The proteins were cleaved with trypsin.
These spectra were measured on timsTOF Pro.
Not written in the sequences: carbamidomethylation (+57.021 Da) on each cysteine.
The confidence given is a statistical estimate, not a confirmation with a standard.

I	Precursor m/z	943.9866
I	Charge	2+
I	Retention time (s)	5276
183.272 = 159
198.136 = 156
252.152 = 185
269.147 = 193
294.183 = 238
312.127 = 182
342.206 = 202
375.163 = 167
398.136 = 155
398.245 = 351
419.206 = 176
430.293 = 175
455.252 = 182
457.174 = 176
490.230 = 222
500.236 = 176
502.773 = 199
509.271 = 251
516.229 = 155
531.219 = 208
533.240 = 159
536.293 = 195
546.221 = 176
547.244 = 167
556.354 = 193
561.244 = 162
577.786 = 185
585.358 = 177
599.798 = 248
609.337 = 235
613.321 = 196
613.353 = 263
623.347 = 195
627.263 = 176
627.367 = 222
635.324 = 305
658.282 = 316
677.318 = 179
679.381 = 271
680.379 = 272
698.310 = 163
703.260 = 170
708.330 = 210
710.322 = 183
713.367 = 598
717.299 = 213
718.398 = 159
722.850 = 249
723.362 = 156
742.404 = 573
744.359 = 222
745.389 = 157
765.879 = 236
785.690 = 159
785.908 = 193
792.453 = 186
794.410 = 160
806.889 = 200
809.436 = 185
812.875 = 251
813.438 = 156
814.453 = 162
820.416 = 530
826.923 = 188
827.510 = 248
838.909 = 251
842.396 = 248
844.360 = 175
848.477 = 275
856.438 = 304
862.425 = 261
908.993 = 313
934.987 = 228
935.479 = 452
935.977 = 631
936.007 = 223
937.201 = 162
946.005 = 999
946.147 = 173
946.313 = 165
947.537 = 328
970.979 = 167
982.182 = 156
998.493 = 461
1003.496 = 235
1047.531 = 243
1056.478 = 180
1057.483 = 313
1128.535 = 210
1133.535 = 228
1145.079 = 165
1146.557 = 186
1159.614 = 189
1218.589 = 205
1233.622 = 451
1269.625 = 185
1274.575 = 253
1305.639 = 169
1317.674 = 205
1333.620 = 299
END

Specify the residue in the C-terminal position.
K = lysine.

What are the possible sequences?
LVETGLEFGVEGFTNFK
Confidence in the match: near certain

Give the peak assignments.
y2 294.183, b3 342.206, y4 509.271, a6 585.358, b6 613.353, y6 713.367, y13 2+ 722.850, b7 742.404, y7 842.396, p-H2O 2+ 934.987, p-NH3 2+ 935.479, p-NH3 2+ iso1 935.977, y9 998.493, y10-NH3 1128.535

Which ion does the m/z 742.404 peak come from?
The peak at m/z 742.404 belongs to b7, i.e. the first 7 residues (LVETGLE), charge 1+.

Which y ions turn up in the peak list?
y2, y4, y6, y7, y9 and y13.

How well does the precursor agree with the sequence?
The deviation from the calculated m/z of 943.9804 is +6.6 ppm.

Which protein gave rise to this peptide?
SAM-dependent MTase RsmB/NOP-type domain-containing protein (JYZ213_LOCUS26869, A0A819DDD4, Adineta steineri), residues 510 to 526; number of other genes with the same peptide: 8.